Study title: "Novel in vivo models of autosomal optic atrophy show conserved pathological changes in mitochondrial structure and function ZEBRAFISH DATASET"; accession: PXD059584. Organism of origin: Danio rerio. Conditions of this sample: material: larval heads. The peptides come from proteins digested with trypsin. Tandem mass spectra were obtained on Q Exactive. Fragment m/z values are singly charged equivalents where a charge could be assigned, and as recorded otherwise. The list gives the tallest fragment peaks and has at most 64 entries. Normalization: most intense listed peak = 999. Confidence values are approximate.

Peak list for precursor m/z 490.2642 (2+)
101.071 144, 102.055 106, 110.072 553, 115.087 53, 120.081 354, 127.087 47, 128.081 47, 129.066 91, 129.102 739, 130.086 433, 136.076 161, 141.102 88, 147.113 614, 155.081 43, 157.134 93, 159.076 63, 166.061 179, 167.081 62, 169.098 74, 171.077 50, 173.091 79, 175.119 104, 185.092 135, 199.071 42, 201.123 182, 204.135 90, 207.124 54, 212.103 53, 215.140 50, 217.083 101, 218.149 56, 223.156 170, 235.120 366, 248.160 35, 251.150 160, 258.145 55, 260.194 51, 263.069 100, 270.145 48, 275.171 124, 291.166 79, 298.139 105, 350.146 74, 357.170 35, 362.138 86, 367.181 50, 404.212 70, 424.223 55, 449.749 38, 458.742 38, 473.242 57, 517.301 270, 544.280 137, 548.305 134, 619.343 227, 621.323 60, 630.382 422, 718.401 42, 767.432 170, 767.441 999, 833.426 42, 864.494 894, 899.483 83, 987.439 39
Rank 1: DPHIIEGAK
ID confidence: almost certain, 99%
Modifications: none
Calculated mass: 978.5134 Da
Intensity explained: 65%
Backbone bonds with an ion: 8 of 8
Source protein: SRA stem-loop-interacting RNA-binding protein (slirp, X1WCD3)
Protein positions: 74-82
Protein's organism: Danio rerio
Precursor neutral mass: 978.514 Da
Order not shown by the fragments: none
Peaks accounted for: {"147.113": "y1", "218.149": "y2", "275.171": "y3", "404.212": "y4", "517.301": "y5", "630.382": "y6", "767.441": "y7", "864.494": "y8", "350.146": "b3", "129.102": "y1-H2O", "130.086": "y1-NH3", "201.123": "y2-NH3", "258.145": "y3-NH3", "185.092": "a2", "101.071": "int GA-CO", "129.066": "int GA", "207.124": "int PH-CO", "223.156": "int HI-CO", "235.120": "int PH", "251.150": "int HI", "102.055": "immonium E", "110.072": "immonium H"}